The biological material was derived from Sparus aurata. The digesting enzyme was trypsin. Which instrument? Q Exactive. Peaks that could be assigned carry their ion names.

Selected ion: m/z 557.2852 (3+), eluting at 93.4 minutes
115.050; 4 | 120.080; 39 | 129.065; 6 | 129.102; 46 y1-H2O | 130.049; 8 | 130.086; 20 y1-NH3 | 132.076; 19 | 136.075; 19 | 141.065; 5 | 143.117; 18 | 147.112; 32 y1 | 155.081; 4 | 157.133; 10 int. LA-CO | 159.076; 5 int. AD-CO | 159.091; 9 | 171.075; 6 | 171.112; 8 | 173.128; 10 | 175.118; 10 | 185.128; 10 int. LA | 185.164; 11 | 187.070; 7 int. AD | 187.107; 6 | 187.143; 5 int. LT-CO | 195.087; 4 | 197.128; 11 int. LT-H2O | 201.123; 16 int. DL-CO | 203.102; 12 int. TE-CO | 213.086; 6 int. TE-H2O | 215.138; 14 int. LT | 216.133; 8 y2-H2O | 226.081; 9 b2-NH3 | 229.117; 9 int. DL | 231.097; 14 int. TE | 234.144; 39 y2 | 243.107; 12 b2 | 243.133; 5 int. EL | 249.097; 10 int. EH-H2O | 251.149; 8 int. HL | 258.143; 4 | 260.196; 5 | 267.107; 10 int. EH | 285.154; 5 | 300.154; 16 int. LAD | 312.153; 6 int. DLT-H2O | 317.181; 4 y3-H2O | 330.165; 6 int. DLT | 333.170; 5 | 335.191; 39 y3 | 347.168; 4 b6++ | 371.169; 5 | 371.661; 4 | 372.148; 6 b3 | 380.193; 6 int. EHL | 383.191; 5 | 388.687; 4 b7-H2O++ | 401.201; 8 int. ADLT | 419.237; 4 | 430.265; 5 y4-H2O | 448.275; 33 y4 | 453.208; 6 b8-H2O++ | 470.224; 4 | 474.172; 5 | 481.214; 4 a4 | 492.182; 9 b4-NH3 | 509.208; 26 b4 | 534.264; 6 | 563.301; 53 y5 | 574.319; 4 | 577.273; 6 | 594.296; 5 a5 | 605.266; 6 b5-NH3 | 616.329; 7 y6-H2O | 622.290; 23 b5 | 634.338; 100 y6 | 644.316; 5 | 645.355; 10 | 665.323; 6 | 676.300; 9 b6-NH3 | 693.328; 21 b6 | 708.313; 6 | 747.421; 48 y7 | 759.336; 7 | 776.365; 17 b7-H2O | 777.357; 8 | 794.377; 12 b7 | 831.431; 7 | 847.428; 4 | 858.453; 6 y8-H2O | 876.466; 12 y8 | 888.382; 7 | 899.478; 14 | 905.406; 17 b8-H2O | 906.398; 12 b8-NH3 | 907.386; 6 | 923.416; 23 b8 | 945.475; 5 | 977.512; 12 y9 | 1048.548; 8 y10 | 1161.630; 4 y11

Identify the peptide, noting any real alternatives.
NQEHLATELADLTSK
Chance of being right: 99%
Competing matches: none close

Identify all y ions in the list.
y1, y2, y3, y4, y5, y6, y7, y8, y9, y10 and y11.

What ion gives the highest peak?
It is y6 at m/z 634.338: the last 6 residues (ADLTSK), charge 1+.

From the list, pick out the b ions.
b2, b3, b4, b5, b6, b7 and b8.

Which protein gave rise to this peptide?
Moesin a (MSN, A0A671WQX7), residues 429 to 443.